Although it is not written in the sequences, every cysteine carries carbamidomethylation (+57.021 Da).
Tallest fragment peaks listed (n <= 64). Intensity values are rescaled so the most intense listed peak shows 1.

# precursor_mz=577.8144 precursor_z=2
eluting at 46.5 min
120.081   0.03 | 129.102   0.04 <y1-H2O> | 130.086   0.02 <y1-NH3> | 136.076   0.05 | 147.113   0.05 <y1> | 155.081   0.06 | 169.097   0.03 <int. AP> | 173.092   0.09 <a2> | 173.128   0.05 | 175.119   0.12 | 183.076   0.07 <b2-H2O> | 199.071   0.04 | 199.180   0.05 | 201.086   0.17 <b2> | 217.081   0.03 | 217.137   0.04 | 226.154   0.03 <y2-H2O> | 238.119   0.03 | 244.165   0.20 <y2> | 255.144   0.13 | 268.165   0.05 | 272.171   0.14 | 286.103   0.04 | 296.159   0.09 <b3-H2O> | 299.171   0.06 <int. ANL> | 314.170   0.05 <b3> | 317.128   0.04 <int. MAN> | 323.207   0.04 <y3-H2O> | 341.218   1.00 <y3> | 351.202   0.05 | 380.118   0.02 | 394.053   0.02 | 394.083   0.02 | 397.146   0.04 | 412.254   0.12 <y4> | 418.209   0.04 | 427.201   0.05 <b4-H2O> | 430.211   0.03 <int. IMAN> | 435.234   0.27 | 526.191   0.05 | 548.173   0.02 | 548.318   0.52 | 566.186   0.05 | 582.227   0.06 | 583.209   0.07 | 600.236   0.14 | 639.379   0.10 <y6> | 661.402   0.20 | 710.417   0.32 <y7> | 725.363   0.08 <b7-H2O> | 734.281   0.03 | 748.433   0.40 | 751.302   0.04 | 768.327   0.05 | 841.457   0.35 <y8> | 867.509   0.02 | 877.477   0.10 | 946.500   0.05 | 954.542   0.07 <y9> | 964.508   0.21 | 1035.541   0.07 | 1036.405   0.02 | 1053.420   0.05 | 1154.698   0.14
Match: EAIMANLAPPK
Posterior probability: 99%
Mods: none
Formula: C51H87N13O15S
Precursor error: -2.0 ppm
Matched intensity: 46%
Cleavages seen: 8 of 10
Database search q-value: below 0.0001
Protein match: Nuclear migration protein nudC (G4LYV3)
Residues: 87-97
Taxon: Schistosoma mansoni
Measured neutral mass: 1153.614 Da
Probable co-eluting peptide: QGNNEGPASESLLYPR (3+, m/z 577.95): y1 175.119, y2 272.171, y3 435.234, y4 548.318, b6 600.236, y5 661.402, y6 748.433, b8 768.327, y7 877.477, y8 964.508, y9 1035.541

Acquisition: The sample analysed here came from Schistosoma mansoni. Recorded for this sample: material: esophageal fragment of adult worm; time: adult, 45 days after mouse infection. Protein cleavage by trypsin. Instrument = Q Exactive HF.